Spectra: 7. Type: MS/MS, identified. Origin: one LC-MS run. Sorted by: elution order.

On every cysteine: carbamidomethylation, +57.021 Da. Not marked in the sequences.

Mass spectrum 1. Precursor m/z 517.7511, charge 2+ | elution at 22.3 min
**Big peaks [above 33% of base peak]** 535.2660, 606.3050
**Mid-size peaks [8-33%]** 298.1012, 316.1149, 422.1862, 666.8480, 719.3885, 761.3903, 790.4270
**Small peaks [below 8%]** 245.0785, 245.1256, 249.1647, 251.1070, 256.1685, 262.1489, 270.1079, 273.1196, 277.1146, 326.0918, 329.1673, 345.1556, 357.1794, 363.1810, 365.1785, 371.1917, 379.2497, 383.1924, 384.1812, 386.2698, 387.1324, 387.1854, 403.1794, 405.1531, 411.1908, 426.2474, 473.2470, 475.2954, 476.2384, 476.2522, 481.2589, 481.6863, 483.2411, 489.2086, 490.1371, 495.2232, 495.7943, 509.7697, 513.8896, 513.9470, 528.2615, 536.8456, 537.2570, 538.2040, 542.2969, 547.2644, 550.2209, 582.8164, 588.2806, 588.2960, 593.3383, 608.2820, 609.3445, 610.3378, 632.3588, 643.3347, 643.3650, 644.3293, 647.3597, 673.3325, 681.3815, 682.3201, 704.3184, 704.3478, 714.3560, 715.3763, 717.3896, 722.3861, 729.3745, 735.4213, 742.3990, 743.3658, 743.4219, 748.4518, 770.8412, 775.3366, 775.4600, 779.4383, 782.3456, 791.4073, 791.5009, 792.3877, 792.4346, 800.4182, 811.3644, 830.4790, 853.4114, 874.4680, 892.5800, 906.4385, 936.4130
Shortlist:
  EDALALCSR (secure, 99%)
Precursor neutral mass: 1033.488 Da
Fragment matches:
y5 606.31
y4 535.27
y3 422.19
y7 790.43
b3 316.11
y6 719.39
b3-H2O 298.10
b4-H2O 411.19
b2 245.08
y3-NH3 405.15
y2 262.15
DALA internal 371.19
ALA internal 256.17
y2-NH3 245.13
y5-H2O 588.30

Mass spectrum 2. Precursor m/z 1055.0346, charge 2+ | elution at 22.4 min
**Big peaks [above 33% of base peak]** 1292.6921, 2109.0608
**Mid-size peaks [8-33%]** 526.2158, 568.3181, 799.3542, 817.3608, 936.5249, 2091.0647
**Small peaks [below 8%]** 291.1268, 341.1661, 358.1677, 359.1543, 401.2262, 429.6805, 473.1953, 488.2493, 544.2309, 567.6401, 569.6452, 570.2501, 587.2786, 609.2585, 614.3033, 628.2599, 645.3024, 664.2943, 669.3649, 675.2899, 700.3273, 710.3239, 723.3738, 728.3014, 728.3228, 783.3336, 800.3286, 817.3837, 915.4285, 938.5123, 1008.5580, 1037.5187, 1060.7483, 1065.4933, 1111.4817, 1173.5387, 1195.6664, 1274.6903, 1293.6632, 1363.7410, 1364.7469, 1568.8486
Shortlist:
  DTGQAATTAPSTAPVATPAPQR (probable, 90%)
Precursor neutral mass: 2108.055 Da
Fragment matches:
parent 2109.06
y13 1292.69
y5 568.32
b9-H2O 799.35
y9 936.52
b9 817.36
b6-H2O 526.22
b5 473.20
y7-NH3 723.37
b6 544.23
b9-NH3 800.33
y6 669.36
y12 1195.67
b8-H2O 728.32
b7-NH3 628.26
y13-H2O 1274.69
y14 1363.74
b13 1173.54

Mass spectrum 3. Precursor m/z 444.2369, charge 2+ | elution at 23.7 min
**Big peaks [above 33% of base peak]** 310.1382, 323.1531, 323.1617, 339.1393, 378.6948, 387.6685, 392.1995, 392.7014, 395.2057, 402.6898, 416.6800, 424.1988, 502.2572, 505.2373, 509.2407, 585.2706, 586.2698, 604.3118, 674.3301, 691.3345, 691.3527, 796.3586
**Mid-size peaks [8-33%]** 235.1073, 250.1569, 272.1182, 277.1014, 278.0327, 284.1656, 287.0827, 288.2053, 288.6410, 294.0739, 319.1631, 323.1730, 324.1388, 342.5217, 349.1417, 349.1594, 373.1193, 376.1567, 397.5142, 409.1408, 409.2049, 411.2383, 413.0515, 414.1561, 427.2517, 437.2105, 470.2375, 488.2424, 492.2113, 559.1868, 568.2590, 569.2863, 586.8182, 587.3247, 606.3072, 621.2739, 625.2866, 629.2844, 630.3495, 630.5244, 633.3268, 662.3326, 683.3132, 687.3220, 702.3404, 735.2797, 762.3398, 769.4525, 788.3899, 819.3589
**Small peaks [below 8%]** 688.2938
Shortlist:
  VPSVWDGK (probable, 90%)
Precursor neutral mass: 886.459 Da
Fragment matches:
y4 505.24
y5 604.31
y6 691.33
y3 319.16
b3 284.17
y7 788.39

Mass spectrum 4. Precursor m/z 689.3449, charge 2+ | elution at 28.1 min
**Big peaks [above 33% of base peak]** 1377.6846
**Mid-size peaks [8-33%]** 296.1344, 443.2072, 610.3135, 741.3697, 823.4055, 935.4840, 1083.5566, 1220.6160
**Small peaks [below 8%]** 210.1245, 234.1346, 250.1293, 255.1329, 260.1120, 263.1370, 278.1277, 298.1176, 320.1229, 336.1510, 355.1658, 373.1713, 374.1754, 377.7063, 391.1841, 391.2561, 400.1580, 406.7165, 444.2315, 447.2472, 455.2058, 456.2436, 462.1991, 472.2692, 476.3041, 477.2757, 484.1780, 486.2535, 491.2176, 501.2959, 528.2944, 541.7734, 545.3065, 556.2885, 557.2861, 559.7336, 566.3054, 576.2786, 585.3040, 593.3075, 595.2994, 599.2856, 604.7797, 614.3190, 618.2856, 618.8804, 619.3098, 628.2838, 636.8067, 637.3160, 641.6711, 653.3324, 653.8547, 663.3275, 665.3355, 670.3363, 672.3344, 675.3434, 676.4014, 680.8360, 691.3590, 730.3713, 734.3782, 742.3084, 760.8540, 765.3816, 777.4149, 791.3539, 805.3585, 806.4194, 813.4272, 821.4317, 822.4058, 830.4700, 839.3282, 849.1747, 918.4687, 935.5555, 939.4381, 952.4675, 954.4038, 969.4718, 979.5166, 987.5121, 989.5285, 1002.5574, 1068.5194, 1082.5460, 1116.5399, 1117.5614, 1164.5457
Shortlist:
  ASHFIGGAFVEDK (secure, 99%)
Precursor neutral mass: 1376.675 Da
Fragment matches:
parent 1377.68
b3 296.13
y9 935.48
b4 443.21
b8 741.37
y11^2 610.31
y10 1082.55
y8 822.41
y7 765.38
y5 637.32
y10^2 541.77
y3-H2O 373.17
FVED internal 491.22
a5 528.29
parent-NH3^2 680.84
y3 391.18
b3-H2O 278.13
b11 1116.54
y5-H2O 619.31
y9-NH3 918.47
b5 556.29
b6-H2O 595.30
y8-NH3 805.36
b7 670.34
b10 987.51

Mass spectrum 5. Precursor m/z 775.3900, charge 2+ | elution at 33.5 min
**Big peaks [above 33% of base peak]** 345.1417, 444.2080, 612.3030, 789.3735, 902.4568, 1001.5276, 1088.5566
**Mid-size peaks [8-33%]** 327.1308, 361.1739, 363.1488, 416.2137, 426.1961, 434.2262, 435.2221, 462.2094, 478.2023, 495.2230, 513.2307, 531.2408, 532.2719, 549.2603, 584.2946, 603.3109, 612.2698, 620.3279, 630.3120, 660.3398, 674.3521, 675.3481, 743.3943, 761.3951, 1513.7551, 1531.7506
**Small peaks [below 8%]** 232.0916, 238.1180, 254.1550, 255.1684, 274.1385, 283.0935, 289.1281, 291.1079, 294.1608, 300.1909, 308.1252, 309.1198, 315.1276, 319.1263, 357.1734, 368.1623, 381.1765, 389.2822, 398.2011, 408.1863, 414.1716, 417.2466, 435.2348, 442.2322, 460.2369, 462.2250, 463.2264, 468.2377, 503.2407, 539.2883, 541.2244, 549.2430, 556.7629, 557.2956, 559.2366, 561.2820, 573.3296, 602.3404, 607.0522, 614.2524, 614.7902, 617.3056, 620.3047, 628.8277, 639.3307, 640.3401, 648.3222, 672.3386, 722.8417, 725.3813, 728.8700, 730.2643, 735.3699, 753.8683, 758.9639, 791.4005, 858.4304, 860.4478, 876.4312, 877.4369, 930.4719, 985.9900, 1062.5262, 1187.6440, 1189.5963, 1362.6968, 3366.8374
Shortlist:
  STSSVSVIDAADIER (secure, 99%)
Precursor neutral mass: 1548.765 Da
Fragment matches:
y10 1088.56
y7 789.37
y8 902.46
y9 1001.53
b4-H2O 345.14
b5-H2O 444.21
y4 532.27
b6-H2O 531.24
y5 603.31
b4 363.15
b7-H2O 630.31
a5 434.23
y6 674.35
a7 620.33
SSVS internal 361.17
b8-H2O 743.39
b8 761.40
y3 417.25
SSV internal 274.14
b9-H2O 858.43
b7 648.32
y12-H2O^2 628.83
b5 462.23
y13-H2O^2 672.34
SVI internal 300.19
b9 876.43

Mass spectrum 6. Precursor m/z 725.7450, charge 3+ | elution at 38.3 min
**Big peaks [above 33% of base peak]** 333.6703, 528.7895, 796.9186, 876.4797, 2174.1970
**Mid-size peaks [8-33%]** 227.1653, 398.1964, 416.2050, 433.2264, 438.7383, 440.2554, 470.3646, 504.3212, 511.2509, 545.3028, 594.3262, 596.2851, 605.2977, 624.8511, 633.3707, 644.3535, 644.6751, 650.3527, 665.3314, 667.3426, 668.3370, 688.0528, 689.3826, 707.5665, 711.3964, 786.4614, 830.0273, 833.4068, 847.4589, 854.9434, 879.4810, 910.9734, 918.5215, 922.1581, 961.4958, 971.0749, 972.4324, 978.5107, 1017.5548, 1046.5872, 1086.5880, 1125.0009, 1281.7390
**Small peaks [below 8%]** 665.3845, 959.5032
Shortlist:
  LIKLDSATSSLGIPLHPGAER (probable, 90%)
Precursor neutral mass: 2174.213 Da
Fragment matches:
y8 876.48
y16^2 796.92
y6^2 333.67
y19^3 650.35
y8^2 438.74
y18^2 910.97
y10 1046.59
y20^3 688.05
b13-H2O 1281.74

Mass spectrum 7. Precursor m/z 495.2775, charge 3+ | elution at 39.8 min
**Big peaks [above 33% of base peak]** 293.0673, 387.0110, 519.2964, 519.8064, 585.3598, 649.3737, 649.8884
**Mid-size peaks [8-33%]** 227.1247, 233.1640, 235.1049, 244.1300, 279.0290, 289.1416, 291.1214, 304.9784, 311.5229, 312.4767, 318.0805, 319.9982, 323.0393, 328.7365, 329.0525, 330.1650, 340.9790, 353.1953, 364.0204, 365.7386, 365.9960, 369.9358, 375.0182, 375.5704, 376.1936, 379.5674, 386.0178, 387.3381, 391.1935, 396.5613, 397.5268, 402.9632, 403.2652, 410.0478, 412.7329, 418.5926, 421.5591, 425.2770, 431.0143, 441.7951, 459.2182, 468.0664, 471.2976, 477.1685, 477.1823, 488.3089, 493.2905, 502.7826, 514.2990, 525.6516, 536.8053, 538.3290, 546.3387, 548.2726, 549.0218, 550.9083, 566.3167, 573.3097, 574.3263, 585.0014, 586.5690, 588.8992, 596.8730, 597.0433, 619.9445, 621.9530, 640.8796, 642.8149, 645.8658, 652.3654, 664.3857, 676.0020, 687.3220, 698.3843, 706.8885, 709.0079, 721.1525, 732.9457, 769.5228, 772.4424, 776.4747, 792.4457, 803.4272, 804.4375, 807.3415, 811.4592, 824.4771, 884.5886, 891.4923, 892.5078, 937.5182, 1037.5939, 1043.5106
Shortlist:
  ADFITLHTPLIDK (secure, 99%)
Precursor neutral mass: 1482.811 Da
Fragment matches:
y5 585.36
y11^2 649.37
y9^2 519.30
y9 1037.59
y4 488.31
y12^2 706.89
y12-NH3^2 698.38
y2-H2O 244.13
b5 548.27

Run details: Source species: Brucella abortus. The study characterises Mpc, a lipid transport complex with homology to the Mla and Pqi systems, in Brucella abortus, looking at its roles in envelope stress tolerance, macrophage survival and outer membrane vesicle lipid composition. This proteomics dataset is a Strep-tag pull-down of MpcA from a strain carrying chromosomal MpcA-StrepTag, used to identify its interaction partners. Experimental condition: material: cell lysate; extract: Strep-tag affinity pull-down of MpcA (MagStrep XT beads). The proteins underwent trypsin digestion. The spectra were recorded on timsTOF Pro.